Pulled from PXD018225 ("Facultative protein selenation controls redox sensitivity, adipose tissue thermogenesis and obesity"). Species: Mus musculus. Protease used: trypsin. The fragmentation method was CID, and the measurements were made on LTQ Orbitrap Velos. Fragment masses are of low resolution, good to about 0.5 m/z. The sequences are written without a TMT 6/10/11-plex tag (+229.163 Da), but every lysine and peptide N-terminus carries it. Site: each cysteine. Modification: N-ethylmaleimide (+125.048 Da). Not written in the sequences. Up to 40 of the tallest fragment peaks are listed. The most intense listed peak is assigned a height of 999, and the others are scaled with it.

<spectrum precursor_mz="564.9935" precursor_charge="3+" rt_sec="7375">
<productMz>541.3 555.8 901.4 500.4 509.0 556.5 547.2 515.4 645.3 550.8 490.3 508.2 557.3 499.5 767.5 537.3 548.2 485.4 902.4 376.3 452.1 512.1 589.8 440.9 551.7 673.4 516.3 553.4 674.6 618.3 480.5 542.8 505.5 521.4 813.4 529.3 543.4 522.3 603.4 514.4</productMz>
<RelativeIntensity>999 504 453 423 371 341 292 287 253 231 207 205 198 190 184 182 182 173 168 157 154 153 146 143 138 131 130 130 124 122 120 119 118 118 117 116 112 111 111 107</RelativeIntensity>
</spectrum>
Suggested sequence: LNVQFFQELGLR
Chance of being right: 50%
Other contenders: QFPTSAWNRK (confidence 5%)
The fragments do not clearly separate these candidates.
Observed mass: 1691.959 Da
Peak labels, assuming the first:
505.5,y8++
556.5,b3+
618.3,b8++